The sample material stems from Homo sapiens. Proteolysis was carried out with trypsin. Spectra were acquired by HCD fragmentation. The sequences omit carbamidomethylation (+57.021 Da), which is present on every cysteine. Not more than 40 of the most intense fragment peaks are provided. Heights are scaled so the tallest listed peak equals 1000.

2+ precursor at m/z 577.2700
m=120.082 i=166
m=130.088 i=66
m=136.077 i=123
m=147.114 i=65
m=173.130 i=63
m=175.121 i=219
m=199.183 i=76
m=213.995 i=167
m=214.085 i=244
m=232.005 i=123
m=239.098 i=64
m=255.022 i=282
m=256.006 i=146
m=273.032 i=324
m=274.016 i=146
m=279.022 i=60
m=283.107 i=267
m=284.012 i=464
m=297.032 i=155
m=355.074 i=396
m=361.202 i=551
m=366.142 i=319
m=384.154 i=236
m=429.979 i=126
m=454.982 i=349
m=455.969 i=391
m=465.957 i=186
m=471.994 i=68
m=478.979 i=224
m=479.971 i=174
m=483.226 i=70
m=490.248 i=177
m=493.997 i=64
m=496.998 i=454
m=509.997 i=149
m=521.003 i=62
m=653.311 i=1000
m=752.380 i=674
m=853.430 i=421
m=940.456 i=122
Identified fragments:
175.121	y1 +R
361.202	y2 +W
490.248	y3 +E
653.311	y4 +Y
752.380	y5 +V
853.430	y6 +T
940.456	y7 +S
214.085	b2 +(ac)-GN
283.107	b3-H2O
384.154	b4-H2O
483.226	b5-H2O
136.077	Y immonium
Candidate peptides:
1. (ac)-GNSTVYEWR - 0.99
Modifications: acetylation on the N-terminus | Calculated monoisotopic mass: 1152.5200 Da | Precursor error: +4.7 ppm | Intensity explained: 44% | From protein: CDK5 regulatory subunit-associated protein 3 (CDK5RAP3, Q96JB5) | Location: 234-242 | Order not fixed by the main ion series: G1-N2